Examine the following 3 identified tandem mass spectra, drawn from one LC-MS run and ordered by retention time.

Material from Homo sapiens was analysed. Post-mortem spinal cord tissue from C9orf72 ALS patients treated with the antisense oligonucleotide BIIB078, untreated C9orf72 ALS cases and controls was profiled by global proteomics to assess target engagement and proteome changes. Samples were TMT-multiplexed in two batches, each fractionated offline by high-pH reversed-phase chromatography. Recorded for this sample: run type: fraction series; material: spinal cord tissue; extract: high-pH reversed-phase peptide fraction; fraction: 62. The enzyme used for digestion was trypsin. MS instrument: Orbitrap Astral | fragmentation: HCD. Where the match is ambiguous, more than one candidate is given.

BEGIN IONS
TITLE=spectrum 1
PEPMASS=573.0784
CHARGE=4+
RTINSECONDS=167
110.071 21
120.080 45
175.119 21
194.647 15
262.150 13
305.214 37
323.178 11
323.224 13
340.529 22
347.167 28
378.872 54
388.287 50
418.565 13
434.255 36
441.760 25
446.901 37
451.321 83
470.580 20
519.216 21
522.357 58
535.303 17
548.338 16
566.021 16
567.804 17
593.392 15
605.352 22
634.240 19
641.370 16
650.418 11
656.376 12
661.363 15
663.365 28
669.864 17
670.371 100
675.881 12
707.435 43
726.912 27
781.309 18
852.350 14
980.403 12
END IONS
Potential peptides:
  [TMTpro]-ETQEDK[TMTpro]LEGGAAK[TMTpro] via the M+1 peak [0.99]
Modified residues: a TMTpro tag on the N-terminus, a TMTpro tag on K6 and a TMTpro tag on K13
Elemental formula: C80[13C]21H169N19[15N]6O33
Calculated monoisotopic mass: 2287.2841 Da
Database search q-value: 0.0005
From protein: Band 4.1-like protein 2 (EPB41L2, O43491)
Order not fixed by the main ion series: E4-K6
Peaks accounted for: 670.371 -> b6(2+) | 451.321 -> y1 | 522.357 -> y2 | 707.435 -> y5 | 305.214 -> tag ion | 434.255 -> b1 | 663.365 -> b3 | 726.912 -> b7(2+) | 535.303 -> b2 | 548.338 -> DK[TMTpro] internal | 593.392 -> y3 | 661.363 -> b6-18(2+) | 650.418 -> y4

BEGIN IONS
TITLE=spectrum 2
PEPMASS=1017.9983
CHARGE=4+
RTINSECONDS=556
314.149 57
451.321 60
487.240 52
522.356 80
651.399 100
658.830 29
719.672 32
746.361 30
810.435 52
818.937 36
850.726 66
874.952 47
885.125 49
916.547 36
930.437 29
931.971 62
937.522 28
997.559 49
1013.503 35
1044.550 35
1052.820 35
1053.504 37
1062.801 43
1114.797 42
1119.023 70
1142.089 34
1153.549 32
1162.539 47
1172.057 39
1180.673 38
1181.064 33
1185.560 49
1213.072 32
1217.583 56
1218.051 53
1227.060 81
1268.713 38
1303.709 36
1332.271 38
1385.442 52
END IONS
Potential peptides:
  [TMTpro]-C[Carbamidomethyl]K[TMTpro]LEEM[Oxidation]GFQDSDGDSQPFSLQETYEAK[TMTpro] via the M+1 peak [0.90]
Modified residues: a TMTpro tag on the N-terminus, carbamidomethylation on C1, a TMTpro tag on K2, oxidation on M6 and a TMTpro tag on K27
Elemental formula: C157[13C]21H274N36[15N]6O61S2
Calculated monoisotopic mass: 4066.9598 Da
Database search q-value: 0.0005
From protein: Septin-8 (SEPTIN8, Q92599)
Order not fixed by the main ion series: C1-E5, M6-F8, Q9-D10, S11-D14, Q16-Q21, E22-Y24
Peaks accounted for: 651.399 -> y3 | 522.356 -> y2 | 1119.023 -> b14(2+) | 931.971 -> b10(2+) | 451.321 -> y1 | 1217.583 -> b16-18(2+) | 1218.051 -> b16-17(2+) | 810.435 -> b8(2+) | 1162.539 -> b15(2+) | 1268.713 -> b5 | 1013.503 -> precursor-17(4+) | 1044.550 -> y6 | 1153.549 -> b15-18(2+)

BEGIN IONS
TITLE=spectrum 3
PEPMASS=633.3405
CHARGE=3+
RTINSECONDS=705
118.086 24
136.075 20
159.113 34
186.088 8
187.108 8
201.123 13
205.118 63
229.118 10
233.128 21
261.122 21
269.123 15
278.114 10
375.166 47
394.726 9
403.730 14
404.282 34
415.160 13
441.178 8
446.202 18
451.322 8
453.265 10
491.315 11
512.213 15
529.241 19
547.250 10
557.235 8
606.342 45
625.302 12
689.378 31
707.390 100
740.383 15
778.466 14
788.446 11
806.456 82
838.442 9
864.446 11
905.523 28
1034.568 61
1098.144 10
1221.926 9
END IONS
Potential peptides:
  [TMTpro]-VSDTVVEPYNATLSV [0.99]
Modified residues: a TMTpro tag on the N-terminus
Elemental formula: C78[13C]7H137N17[15N]2O29
Calculated monoisotopic mass: 1897.0005 Da
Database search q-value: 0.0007
Cleavage: one end was not made by the enzyme
Order not fixed by the main ion series: P8-L13
Peaks accounted for: 707.390 -> b4 | 806.456 -> b5 | 205.118 -> y2 | 1034.568 -> b7 | 375.166 -> PYN internal | 606.342 -> b3 | 404.282 -> b1 | 689.378 -> b4-18 | 905.523 -> b6 | 118.086 -> y1 | 261.122 -> PY internal | 233.128 -> PY-28 internal | 136.075 -> immonium Y | 446.202 -> PYNA internal | 778.466 -> a5 | 201.123 -> TV internal | 491.315 -> b2 | 864.446 -> y8 | 788.446 -> b5-18 | 229.118 -> VE internal | 278.114 -> YN internal | 547.250 -> PYNAT internal | 186.088 -> NA internal | 187.108 -> y2-18